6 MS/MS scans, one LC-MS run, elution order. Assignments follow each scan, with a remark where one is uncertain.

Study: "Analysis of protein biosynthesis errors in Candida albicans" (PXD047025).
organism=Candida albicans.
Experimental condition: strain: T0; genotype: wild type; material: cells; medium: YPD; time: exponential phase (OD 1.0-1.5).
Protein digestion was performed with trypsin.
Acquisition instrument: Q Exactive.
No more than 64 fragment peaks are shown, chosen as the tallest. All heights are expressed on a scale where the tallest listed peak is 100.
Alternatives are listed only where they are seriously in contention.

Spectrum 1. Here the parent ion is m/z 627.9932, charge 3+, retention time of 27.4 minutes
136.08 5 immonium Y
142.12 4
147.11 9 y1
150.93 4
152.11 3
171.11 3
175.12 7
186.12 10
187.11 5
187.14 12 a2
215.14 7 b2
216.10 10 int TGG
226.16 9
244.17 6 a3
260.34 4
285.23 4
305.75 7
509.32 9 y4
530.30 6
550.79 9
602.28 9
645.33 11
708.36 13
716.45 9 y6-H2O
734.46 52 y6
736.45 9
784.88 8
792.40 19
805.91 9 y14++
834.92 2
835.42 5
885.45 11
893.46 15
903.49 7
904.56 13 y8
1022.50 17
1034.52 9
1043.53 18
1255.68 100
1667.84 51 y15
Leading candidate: LTGGEDNQYGIPKKSFK, probability 0.80

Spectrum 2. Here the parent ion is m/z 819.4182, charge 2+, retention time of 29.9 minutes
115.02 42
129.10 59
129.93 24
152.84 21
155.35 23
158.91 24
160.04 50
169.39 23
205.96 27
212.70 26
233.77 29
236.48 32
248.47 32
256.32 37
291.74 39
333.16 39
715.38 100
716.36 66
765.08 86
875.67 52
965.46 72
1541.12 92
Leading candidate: unidentified

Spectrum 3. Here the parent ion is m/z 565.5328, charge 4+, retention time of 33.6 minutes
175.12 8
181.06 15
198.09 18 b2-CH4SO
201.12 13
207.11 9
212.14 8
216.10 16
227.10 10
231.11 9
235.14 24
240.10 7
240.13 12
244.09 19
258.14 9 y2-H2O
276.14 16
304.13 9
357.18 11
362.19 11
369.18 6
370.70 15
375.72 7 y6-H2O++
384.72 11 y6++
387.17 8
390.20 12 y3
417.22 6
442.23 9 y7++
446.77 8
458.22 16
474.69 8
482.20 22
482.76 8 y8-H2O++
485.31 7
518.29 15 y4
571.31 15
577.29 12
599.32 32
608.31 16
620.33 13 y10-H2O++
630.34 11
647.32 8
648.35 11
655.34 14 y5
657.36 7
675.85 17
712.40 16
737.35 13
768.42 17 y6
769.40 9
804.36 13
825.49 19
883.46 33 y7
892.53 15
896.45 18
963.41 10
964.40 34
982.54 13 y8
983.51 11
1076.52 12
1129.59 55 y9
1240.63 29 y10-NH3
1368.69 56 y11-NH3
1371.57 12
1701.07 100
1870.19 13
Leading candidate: NM[+15.9949]K[+42.0106]EEALQQFVDLHKNEK, probability 0.55; alternatively [+42.0106]-NM[+15.9949]KEEALQQFVDLHKNEK, probability 0.30
The fragments leave the site open.
Protein's organism: Candida albicans

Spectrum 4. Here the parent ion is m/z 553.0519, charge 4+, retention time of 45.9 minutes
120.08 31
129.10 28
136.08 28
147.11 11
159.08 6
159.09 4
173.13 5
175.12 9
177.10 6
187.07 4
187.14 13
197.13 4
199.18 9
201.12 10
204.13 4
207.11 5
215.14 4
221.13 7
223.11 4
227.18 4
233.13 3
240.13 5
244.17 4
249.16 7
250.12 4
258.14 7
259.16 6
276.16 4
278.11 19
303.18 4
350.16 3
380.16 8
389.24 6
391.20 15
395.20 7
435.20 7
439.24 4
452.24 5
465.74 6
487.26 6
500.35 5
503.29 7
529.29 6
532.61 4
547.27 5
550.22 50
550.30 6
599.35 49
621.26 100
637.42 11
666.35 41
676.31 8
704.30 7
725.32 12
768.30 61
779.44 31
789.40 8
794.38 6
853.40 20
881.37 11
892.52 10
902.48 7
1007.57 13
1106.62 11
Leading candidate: no confident match
Several fragments fit a peptide of similar m/z: RYDDAM[+15.9949]IIYNIEK (3+), giving 147.11 [y1]; 276.16 [y2]; 389.24 [y3]; 435.20 [b3]; 550.22 [b4]; 621.26 [b5]; 666.35 [y5]; 768.30 [b6]; 892.52 [y7]

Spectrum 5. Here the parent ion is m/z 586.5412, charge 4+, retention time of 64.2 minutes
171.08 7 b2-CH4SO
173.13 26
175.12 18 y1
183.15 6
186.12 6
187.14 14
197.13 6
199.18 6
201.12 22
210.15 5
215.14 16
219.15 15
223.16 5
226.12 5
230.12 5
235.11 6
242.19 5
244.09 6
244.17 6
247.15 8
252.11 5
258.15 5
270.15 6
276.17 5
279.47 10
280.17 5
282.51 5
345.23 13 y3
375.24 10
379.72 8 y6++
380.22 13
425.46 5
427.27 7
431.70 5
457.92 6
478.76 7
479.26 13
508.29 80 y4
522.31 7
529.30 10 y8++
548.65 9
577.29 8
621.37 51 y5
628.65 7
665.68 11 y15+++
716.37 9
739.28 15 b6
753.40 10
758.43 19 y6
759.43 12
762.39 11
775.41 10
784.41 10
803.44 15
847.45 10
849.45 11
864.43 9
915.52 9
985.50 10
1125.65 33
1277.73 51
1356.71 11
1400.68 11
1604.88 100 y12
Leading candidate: SM[+15.9949]NKM[+15.9949]DLRDYLWHIYGLR, probability 0.90
Backbone bonds with an ion: 8 of 17 | Protein's organism: Candida albicans | Order taken from the database: S1-N3, K4-D6, L7-Y10, L11-W12, G16-L17

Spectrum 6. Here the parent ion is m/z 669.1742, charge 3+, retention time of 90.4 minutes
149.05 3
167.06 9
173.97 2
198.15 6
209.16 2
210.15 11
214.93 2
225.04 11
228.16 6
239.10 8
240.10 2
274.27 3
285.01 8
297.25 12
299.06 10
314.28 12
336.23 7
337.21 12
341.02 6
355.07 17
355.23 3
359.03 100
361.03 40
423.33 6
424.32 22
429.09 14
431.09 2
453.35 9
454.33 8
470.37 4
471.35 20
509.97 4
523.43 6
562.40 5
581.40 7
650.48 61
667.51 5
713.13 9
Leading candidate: unidentified